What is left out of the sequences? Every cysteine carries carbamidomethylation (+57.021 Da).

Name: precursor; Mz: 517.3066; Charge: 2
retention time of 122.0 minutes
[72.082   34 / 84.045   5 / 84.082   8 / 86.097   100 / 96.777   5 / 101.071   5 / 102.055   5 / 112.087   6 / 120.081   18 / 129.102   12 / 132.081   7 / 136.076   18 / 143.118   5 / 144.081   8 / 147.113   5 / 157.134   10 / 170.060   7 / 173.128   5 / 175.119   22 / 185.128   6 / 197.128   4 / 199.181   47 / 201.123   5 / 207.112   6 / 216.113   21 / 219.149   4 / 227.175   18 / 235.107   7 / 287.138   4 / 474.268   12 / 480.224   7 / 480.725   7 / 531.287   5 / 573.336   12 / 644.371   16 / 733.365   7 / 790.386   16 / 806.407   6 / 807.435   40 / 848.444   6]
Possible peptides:
#1 LIYAVAVER | very high
Intensity explained: 65%
Cleavages seen: 5 of 8
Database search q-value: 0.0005
Measured neutral mass: 1032.599 Da
Order taken from the database: A6-E8
Annotated peaks: 72.08 V immonium, 84.05 E-H2O immonium, 86.10 L/I immonium, 102.06 E immonium, 112.09 R-NH3 immonium, 136.08 Y immonium, 175.12 y1, 199.18 a2, 207.11 internal YA-CO, 227.18 b2, 235.11 internal YA, 287.14 y2-NH3, 474.27 y4, 573.34 y5, 644.37 y6, 807.44 y7

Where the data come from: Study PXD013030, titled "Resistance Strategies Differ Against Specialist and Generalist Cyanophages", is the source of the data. Experimental condition: organism: Synechococcus; treatment: cyanophage infection. The peptides result from digestion with trypsin. Instrument: Q Exactive (fragmentation by HCD).